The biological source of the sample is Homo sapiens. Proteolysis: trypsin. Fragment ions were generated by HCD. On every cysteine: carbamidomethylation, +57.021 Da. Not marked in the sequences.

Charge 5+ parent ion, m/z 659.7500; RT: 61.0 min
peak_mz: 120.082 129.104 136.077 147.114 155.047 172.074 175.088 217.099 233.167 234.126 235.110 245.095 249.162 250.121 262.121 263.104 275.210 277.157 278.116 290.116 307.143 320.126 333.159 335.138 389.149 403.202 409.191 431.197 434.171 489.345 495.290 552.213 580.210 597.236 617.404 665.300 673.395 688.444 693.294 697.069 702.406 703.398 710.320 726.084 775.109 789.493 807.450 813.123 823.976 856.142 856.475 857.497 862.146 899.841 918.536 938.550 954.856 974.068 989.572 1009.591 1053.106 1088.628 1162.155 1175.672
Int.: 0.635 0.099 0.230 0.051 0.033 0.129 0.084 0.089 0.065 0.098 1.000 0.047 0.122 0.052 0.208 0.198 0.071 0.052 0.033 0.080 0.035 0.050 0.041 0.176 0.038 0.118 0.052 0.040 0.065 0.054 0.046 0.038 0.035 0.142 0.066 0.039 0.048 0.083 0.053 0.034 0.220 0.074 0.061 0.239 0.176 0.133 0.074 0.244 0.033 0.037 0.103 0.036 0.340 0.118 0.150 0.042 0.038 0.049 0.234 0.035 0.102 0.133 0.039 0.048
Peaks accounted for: 147.11 y(1) +K | 275.21 y(2) +K | 489.35 y(4) +TI | 617.40 y(5) +Q | 688.44 y(6) +A | 789.49 y(7) +T | 918.54 y(8) +E | 989.57 y(9) +A | 495.29 y(9)++ | 1175.67 y(11) +SV | 823.98 y(15)++ | 938.55 y(17)++ +TK | 974.07 y(18)++ +A | 1009.59 y(19)++ +A | 673.40 y(19)+++ | 1053.11 y(20)++ +S | 702.41 y(20)+++ | 726.08 y(21)+++ +A | 1162.16 y(22)++ +F | 775.11 y(22)+++ | 813.12 y(23)+++ +N | 862.15 y(24)+++ +F | 899.84 y(25)+++ +L | 263.10 b(2) +DF | 320.13 b(3) +G | 434.17 b(4) +N | 597.24 b(5) +Y | 710.32 b(6) +L | 129.10 y(1)-H2O | 245.10 b(2)-H2O | 580.21 b(5)-NH3 | 693.29 b(6)-NH3 | 235.11 a(2) | 172.07 internal-GN | 234.13 internal-FN-CO | 249.16 internal-YL-CO | 250.12 internal-NY-CO | 262.12 internal-FN | 277.16 internal-YL | 278.12 internal-NY | 333.16 internal-NFA | 335.14 internal-GNY | 409.19 internal-FNF | 120.08 F immonium | 136.08 Y immonium
Candidates:
  DFGNYLFNFASAATKKITESVAETAQTIKK as its M+1 isotope, low, 45%
  DFGNYLFN(+0.98)FASAATKKITESVAETAQTIKK, low, 45%
Neutral mass: 3293.714 Da (M+1 peak)